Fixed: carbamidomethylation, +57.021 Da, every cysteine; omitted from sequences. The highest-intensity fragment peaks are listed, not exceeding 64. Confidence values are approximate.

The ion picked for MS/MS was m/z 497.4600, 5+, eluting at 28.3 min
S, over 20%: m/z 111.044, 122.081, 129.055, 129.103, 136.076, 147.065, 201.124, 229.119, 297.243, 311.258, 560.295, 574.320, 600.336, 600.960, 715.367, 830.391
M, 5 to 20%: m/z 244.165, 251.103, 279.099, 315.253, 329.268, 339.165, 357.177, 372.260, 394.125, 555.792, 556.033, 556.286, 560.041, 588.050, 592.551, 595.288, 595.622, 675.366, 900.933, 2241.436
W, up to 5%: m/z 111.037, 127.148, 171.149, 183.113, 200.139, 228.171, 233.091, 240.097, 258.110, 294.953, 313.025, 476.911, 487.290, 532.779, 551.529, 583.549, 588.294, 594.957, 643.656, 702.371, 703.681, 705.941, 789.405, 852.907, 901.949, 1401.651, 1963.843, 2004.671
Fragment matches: 129.103 y1-18; 201.124 a2; 229.119 b2; 244.165 y2; 339.165 b3-18; 357.177 b3; 372.260 y3; 487.290 y4; 574.320 y5; 600.960 y16^3; 643.656 y17^3; 675.366 y6; 789.405 y7; 900.933 y16^2
Match: VEQVVKPPQN(+0.98)KTESENTSDKPK
Reliability: 0.55
Other candidates: VEQVVKPPQ(+0.98)NKTESENTSDKPK, probability 0.30
From protein: Amphiregulin (AREG, P15514)
Location: 104-125
Protein's organism: Homo sapiens
Measured neutral mass: 2482.264 Da

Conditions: Sampled organism(s): Homo sapiens. The proteins had been digested by trypsin. Precursors were fragmented using HCD.